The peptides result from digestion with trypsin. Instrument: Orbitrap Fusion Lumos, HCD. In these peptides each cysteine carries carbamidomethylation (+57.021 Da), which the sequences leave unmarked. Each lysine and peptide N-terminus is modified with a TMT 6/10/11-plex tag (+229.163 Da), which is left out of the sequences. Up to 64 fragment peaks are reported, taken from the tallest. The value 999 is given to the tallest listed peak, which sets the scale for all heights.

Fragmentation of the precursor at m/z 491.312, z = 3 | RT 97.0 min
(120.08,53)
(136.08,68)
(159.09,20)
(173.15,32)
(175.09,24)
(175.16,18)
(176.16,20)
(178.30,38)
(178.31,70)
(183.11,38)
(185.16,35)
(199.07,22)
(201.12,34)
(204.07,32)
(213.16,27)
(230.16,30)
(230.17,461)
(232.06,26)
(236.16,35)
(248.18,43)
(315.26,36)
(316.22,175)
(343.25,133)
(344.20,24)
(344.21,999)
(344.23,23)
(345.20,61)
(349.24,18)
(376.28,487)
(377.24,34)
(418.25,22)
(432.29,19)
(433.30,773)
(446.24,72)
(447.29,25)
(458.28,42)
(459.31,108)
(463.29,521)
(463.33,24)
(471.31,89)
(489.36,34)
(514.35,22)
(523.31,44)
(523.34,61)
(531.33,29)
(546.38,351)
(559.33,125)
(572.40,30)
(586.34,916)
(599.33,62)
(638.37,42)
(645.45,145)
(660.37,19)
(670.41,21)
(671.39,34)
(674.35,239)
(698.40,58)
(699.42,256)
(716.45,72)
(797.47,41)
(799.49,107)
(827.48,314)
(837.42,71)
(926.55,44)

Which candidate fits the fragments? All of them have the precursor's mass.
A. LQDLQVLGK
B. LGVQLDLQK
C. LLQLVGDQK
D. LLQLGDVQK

Best fit: A

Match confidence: 0.99
Assigned peaks:
- b3, 586.34
- y2, 433.30
- y1, 376.28
- whole tag, 230.17
- y3, 546.38
- b5, 827.48
- b4, 699.42
- y4, 645.45
- b1, 343.25
- a5, 799.49
- b2, 471.31
- b6, 926.55
- a1, 315.26
- int(VL-CO), 185.16
- int(VL), 213.16